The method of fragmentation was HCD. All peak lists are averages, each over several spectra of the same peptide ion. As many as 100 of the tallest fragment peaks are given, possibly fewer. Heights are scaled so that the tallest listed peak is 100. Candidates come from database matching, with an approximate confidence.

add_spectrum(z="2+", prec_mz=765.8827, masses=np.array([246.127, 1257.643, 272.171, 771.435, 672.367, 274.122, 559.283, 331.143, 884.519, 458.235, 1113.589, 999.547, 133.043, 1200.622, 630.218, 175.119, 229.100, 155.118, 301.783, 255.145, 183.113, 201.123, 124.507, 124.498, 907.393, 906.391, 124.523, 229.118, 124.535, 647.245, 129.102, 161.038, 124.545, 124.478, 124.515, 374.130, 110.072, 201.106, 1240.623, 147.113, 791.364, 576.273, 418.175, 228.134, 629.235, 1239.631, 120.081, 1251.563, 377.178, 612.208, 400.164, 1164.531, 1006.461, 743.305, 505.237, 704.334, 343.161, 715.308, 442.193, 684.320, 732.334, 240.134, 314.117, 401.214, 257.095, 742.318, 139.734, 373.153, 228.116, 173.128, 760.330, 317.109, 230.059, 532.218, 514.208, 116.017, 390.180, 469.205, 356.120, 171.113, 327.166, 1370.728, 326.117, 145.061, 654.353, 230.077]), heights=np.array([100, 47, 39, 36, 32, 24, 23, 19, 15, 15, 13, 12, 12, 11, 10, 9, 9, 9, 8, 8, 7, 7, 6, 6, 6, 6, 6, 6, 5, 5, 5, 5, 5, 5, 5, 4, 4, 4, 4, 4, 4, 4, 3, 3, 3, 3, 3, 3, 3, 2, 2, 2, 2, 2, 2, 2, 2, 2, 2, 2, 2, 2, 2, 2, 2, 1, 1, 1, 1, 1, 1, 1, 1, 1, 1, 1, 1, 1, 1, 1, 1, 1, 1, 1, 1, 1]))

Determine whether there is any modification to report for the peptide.
Yes, it has carbamidomethylation on C1.

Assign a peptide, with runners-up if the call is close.
  C[+57.0215]LGSNDIVLTGEPR | 99%

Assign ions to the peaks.
- 133.043: a1
- 145.061: int GS
- 171.113: int LG
- 175.119: y1
- 201.123: int DI-CO
- 229.118: int DI
- 230.077: int ND
- 246.127: a2
- 255.145: y2-NH3
- 272.171: y2
- 274.122: b2
- 317.109: int SND
- 331.143: b3
- 343.161: int NDI
- 374.130: int GSND
- 390.180: a4
- 400.164: b4-H2O
- 401.214: y3
- 418.175: b4
- 458.235: y4
- 514.208: b5-H2O
- 532.218: b5
- 559.283: y5
- 629.235: b6-H2O
- 630.218: b6-NH3
- 647.245: b6
- 654.353: y6-H2O
- 672.367: y6
- 732.334: a7
- 742.318: b7-H2O
- 743.305: b7-NH3
- 760.330: b7
- 771.435: y7
- 884.519: y8
- 999.547: y9
- 1113.589: y10
- 1200.622: y11
- 1239.631: y12-H2O
- 1240.623: y12-NH3
- 1257.643: y12
- 1370.728: y13

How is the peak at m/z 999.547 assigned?
The peak at m/z 999.547 is assigned to y9, which represents the last 9 residues (DIVLTGEPR), charge 1+.

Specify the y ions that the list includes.
y1, y2, y3, y4, y5, y6, y7, y8, y9, y10, y11, y12 and y13.